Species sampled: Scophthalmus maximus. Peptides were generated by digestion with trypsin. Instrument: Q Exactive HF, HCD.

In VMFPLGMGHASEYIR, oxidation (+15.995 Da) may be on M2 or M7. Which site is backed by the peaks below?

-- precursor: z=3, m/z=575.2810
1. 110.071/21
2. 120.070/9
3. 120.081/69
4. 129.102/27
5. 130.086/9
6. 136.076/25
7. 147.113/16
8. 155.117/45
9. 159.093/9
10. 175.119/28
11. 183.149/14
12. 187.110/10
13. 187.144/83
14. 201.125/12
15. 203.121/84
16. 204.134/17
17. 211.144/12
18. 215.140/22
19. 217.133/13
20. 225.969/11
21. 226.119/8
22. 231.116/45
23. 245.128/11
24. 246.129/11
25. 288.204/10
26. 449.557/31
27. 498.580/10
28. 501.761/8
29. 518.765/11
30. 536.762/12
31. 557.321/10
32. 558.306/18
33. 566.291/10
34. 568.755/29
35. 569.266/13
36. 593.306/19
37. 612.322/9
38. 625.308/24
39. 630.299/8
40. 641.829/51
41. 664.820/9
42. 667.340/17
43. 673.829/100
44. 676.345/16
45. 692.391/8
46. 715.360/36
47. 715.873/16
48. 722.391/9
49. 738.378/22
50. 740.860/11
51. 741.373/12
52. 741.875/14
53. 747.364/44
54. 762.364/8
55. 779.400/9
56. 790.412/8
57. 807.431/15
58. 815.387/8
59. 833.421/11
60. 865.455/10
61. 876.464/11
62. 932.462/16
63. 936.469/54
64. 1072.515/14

Localized to M7: VMFPLGM(ox)GHASEYIR. The ions b2 at 231.116, y12++ at 673.829 and y13++ at 747.364 fit M7 and not M2.

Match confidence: confident
Peak identities: imm. H = 110.071, imm. F = 120.081, imm. Y = 136.076, y1 = 175.119, a2 = 203.121, b2 = 231.116, y2 = 288.204, y12+++ = 449.557, y13+++ = 498.580, y10-CH4SO++ = 536.762, y10++ = 568.755, y11-CH4SO++ = 593.306, y11++ = 625.308, y12-CH4SO++ = 641.829, y12-H2O++ = 664.820, y5 = 667.340, y12++ = 673.829, y13-CH4SO++ = 715.360, y6 = 738.378, y13++ = 747.364, y8 = 932.462, y10-CH4SO = 1072.515